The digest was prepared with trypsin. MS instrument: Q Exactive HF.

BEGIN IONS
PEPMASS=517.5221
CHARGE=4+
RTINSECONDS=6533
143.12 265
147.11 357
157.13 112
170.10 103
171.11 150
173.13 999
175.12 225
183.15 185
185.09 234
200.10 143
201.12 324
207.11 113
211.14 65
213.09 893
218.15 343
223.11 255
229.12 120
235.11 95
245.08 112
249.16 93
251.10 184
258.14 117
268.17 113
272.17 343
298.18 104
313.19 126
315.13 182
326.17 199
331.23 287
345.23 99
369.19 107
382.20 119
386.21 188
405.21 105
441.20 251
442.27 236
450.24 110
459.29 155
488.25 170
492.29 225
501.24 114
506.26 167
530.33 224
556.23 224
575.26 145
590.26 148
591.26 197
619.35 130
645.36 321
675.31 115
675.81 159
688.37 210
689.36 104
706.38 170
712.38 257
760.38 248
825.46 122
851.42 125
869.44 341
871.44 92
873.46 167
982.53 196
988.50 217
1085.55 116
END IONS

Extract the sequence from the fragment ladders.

Precursor record: m/z 517.5221 | charge 4+ | neutral mass 2066.059 Da.

y series from the C-terminal end, starting value H2O + H+ (19.018):
y1 147.11: +128.09 = K
y2 218.15: +71.04 = A
y3 331.23: +113.08 = L/I
y4 459.29: +128.06 = Q
y5 530.33: +71.04 = A
y6 645.36: +115.03 = D
y7 760.38: +115.02 = D
y8 873.46: +113.08 = L/I
y9 988.50: +115.04 = D
y10 1085.55: +97.05 = P
Mass difference, last y ion to MH+: 981.52 = a stretch that the mass alone does not identify

b series, N-terminal residue first, counted from a proton (1.007):
b ion 405.21: +404.20 = a stretch that the mass alone does not identify
b ion 506.26: +101.05 = T
b ion 619.35: +113.09 = L/I
b ion 706.38: +87.03 = S
b ion 869.44: +163.06 = Y
b ion 982.53: +113.09 = L/I

What the steps support is [404.20]TLSYLPDLDDAQLAK; they leave the rest open. L = Leu or Ile.

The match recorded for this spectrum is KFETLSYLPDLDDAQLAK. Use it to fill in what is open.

404.20 = KFE (calculated 404.206)
The peptide's calculated mass is 2066.057 Da.

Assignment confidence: 99%
Peak identities:
y1 147.11
y2-NH3 201.12
y2 218.15
internal AQL 313.19
internal DAQ 315.13
internal LPD 326.17
y3 331.23
b3 405.21
internal PDLD 441.20
y4-NH3 442.27
y4 459.29
b4-H2O 488.25
b4 506.26
y5 530.33
b5 619.35
y6 645.36
b6-H2O 688.37
b6 706.38
y7 760.38
b7-H2O 851.42
b7 869.44
y8 873.46
b8 982.53
y9 988.50
y10 1085.55